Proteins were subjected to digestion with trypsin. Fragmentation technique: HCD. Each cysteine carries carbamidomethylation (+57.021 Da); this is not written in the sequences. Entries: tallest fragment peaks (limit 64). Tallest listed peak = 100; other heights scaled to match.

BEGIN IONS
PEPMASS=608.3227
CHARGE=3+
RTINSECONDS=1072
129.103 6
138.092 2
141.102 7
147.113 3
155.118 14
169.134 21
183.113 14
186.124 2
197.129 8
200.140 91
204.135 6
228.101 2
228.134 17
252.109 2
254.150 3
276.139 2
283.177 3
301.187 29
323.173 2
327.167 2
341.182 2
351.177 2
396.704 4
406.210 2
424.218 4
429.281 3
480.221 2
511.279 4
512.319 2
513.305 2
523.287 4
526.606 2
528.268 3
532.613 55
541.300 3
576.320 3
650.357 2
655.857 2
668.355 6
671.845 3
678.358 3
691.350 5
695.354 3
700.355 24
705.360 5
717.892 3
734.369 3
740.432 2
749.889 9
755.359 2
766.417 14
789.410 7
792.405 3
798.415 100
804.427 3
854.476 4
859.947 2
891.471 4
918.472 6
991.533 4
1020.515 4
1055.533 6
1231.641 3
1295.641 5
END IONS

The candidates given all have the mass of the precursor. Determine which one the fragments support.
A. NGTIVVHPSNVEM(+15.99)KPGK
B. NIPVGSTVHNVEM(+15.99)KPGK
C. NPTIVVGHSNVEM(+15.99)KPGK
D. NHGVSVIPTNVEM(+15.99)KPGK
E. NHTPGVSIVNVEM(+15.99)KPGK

Answer: B
Looking at matched b and y ions, we get 8 for A, 15 for B, 8 for C, 9 for D and 9 for E.

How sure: 0.99
Peak labels: 147.113 y1 +K, 204.135 y2 +G, 301.187 y3 +P, 429.281 y4 +K, 576.320 y5 +M(+15.99), 705.360 y6 +E, 804.427 y7 +V, 918.472 y8 +N, 1055.533 y9 +H, 528.268 y9^2+, 671.845 y12^2+ +STV, 700.355 y13^2+ +G, 749.889 y14^2+ +V, 798.415 y15^2+ +P, 532.613 y15^3+, 228.134 b2 +NI, 129.103 y1-18, 186.124 y2-18, 283.177 y3-18, 512.319 y5-64, 740.432 y7-64, 854.476 y8-64, 991.533 y9-64, 668.355 y13-64^2+, 691.350 y13-18^2+, 717.892 y14-64^2+, 766.417 y15-64^2+, 789.410 y15-18^2+, 200.140 a2, 169.134 int(PV-28), 197.129 int(PV), 252.109 int(HN), 254.150 int(PVG), 276.139 int(M(+15.99)K), 341.182 int(PVGS), 351.177 int(VHN), 480.221 int(HNVE), 541.300 int(PVGSTV)